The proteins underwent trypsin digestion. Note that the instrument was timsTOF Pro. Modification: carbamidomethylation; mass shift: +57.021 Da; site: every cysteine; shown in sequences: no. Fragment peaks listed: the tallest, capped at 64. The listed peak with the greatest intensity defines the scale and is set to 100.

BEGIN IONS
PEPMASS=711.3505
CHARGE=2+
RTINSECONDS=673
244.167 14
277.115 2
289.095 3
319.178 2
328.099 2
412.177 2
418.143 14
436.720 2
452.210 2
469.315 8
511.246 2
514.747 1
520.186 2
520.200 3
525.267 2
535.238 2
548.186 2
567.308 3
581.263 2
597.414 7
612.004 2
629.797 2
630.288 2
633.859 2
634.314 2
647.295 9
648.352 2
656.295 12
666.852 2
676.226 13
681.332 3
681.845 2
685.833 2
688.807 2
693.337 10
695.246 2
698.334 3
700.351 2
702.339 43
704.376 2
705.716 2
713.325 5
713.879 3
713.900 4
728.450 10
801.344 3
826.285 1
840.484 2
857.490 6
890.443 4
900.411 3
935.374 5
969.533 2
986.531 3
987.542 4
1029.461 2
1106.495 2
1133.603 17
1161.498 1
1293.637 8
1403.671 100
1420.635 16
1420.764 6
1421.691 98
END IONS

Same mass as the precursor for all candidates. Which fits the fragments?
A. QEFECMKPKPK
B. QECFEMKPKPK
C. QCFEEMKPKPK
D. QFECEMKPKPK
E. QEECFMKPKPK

Answer: C, QCFEEMKPKPK. b and y ions matched: 5 for A, 7 for B, 10 for C, 6 for D and 5 for E.

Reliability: 0.99
Ions assigned:
y2: 244.167
b2: 289.095
y4: 469.315
b4-NH3: 548.186
y9^2: 567.308
b9-NH3^2: 581.263
y5: 597.414
p-H2O^2: 702.339
y6: 728.450
y7: 857.490
b7-H2O: 935.374
y8: 986.531
y8 isotope: 987.542
y9: 1133.603
b9-NH3: 1161.498
y10: 1293.637
p: 1421.691